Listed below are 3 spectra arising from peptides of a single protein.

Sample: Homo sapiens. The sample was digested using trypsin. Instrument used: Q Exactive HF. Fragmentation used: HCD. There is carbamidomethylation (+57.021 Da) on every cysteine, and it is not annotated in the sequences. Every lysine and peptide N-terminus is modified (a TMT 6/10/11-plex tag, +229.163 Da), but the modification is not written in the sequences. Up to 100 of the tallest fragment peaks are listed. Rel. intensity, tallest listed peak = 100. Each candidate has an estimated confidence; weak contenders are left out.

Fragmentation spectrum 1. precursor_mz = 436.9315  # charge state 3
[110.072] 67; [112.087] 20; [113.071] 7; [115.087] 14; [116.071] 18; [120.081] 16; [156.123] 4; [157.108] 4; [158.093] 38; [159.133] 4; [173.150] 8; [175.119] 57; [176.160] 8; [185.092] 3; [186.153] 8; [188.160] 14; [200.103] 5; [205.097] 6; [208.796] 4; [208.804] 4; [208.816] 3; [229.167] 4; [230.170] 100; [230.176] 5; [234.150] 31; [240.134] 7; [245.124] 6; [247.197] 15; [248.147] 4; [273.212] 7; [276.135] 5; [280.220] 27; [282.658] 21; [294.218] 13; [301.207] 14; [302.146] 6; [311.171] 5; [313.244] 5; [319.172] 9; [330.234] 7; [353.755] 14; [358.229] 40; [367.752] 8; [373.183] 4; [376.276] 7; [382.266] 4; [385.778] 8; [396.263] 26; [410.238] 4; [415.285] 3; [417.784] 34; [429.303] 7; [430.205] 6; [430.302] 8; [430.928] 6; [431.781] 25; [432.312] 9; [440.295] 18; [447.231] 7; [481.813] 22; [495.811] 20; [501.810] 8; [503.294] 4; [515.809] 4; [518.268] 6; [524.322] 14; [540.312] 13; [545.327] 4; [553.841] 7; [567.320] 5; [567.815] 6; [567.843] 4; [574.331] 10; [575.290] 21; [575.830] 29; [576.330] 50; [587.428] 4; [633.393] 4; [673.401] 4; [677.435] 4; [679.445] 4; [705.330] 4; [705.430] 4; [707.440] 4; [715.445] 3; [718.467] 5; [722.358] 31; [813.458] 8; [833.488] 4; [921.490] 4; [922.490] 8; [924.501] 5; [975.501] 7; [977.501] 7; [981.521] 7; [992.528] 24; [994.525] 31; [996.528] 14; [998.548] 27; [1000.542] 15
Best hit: KFGAQGSR (prob. 0.99)
Assignments: 112.087 = imm(R-NH3) | 120.081 = imm(F) | 157.108 = y1-H2O | 158.093 = y1-NH3 | 175.119 = y1 | 230.170 = tag ion | 245.124 = y2-NH3 | 276.135 = internal FGA | 294.218 = b1^2+ | 302.146 = y3-NH3 | 319.172 = y3 | 367.752 = b2^2+ | 396.263 = b3^2+ | 430.205 = y4-NH3 | 430.928 = precursor-H2O^3+ | 431.781 = b4^2+ | 447.231 = y4 | 495.811 = b5^2+ | 515.809 = b6-NH3^2+ | 518.268 = y5 | 524.322 = b6^2+ | 567.843 = b7^2+ | 575.290 = y6 | 587.428 = b1 | 705.330 = y7-NH3 | 722.358 = y7

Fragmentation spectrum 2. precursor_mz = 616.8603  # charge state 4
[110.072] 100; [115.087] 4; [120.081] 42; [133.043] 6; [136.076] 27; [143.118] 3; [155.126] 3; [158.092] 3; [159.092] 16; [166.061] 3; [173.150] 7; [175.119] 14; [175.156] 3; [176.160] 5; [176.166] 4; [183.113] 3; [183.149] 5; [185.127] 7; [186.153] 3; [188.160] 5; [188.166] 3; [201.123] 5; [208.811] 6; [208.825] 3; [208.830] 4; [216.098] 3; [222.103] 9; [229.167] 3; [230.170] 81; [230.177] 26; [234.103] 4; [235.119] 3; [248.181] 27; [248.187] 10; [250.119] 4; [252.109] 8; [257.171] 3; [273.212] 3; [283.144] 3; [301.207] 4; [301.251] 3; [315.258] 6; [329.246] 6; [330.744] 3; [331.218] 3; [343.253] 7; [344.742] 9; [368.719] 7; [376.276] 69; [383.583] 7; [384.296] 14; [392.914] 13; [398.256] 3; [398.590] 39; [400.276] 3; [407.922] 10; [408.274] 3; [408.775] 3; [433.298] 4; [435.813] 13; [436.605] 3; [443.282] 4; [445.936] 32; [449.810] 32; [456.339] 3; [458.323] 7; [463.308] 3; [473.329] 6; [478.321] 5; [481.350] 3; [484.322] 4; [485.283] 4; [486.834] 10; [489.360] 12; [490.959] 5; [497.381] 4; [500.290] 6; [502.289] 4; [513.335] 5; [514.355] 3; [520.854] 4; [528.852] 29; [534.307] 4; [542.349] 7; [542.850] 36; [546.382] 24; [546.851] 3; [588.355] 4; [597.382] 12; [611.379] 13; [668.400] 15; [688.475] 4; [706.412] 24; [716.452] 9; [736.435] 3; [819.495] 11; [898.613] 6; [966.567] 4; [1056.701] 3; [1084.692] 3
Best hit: TKPLWHNYFLCGLK (prob. 0.99)
Assignments: 110.072 = imm(H) | 120.081 = imm(F) | 133.043 = imm(C(cam)) | 136.076 = imm(Y) | 159.092 = imm(W) | 230.170 = tag ion | 252.109 = internal HN | 331.218 = b1 | 344.742 = b2^2+ | 376.276 = y1 | 407.922 = b6^3+ | 445.936 = b7^3+ | 449.810 = b4^2+ | 489.360 = y2 | 500.290 = b8^3+ | 534.307 = y13^4+ | 542.850 = b5^2+ | 546.382 = y3 | 611.379 = b6^2+ | 668.400 = b7^2+ | 688.475 = b2 | 706.412 = y4 | 819.495 = y5 | 898.613 = b4 | 966.567 = y6 | 1056.701 = a5 | 1084.692 = b5

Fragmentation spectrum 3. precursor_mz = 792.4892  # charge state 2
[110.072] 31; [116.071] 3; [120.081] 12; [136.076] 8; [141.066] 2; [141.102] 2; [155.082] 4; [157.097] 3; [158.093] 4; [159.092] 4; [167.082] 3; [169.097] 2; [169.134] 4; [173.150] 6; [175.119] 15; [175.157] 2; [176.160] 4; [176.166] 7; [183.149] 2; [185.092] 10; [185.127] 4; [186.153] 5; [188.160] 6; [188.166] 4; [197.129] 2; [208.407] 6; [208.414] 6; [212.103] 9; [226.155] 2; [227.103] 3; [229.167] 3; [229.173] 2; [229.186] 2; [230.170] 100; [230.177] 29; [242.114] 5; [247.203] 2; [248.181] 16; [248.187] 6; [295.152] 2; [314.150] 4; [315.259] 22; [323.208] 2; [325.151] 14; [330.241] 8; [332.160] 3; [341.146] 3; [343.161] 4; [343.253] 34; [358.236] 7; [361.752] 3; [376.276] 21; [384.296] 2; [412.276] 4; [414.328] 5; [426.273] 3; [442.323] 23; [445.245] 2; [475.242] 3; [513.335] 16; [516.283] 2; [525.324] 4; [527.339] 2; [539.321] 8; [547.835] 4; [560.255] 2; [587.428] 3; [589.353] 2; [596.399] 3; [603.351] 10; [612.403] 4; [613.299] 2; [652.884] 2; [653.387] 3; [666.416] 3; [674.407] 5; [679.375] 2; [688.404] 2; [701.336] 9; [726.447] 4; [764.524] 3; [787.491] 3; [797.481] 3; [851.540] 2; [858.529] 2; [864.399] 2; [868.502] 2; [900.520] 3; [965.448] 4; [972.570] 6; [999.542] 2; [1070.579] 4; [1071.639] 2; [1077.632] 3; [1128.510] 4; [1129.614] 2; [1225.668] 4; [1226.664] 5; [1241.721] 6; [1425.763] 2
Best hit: LPSFLANVHK (prob. 0.99)
Assignments: 110.072 = imm(H) | 120.081 = imm(F) | 230.170 = tag ion | 314.150 = internal PSF-H2O | 315.259 = a1 | 332.160 = internal PSF | 343.253 = b1 | 376.276 = y1 | 445.245 = internal PSFL | 513.335 = y2 | 516.283 = internal PSFLA | 527.339 = b3 | 612.403 = y3 | 674.407 = b4 | 726.447 = y4 | 787.491 = b5 | 797.481 = y5 | 858.529 = b6 | 972.570 = b7 | 1071.639 = b8 | 1241.721 = y9

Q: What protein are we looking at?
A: N-acetylgalactosamine kinase (GALK2, Q01415).

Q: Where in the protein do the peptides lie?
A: TKPLWHNYFLCGLK (103-116), KFGAQGSR (391-398), LPSFLANVHK (417-426).

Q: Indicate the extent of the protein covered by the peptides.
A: They cover 32 of 458 residues (7%).